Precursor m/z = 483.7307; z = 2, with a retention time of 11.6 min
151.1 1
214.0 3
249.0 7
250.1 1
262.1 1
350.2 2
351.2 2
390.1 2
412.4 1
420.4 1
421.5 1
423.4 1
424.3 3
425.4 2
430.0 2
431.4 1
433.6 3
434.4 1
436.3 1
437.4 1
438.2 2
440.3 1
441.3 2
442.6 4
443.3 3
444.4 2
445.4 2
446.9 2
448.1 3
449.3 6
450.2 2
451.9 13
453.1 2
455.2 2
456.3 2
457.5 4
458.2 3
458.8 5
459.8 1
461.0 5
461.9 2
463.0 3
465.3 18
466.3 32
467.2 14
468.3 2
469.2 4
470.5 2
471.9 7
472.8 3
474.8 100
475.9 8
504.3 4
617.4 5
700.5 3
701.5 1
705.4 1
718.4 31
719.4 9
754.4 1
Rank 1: TM(ox)TLNNEK
P(correct): 99%
Formula: C38H67N11O16S | Calculated mass: 965.4488 Da | Mass error: -2.0 ppm | Backbone bonds with an ion: 3 of 7
Explained peaks:
mz,ion
249.0,b2
350.2,b3
474.8,parent-18^2
504.3,y4
617.4,y5
700.5,y6-18
701.5,y6-18 13C
718.4,y6
719.4,y6 13C

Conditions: The sample originates from Clostridioides difficile 050-P50-2011. Experimental condition: material: cells (cytoplasmic proteome); genotype: wild type; treatment: high iron; dose: 15 µM iron; time: exponential growth phase; medium: Clostridium difficile minimal medium (CDMM). Digestion: trypsin. For these measurements the instrument was LTQ Orbitrap Elite and fragmentation was done by CID. MS2 resolution: low (0.5 m/z tolerance).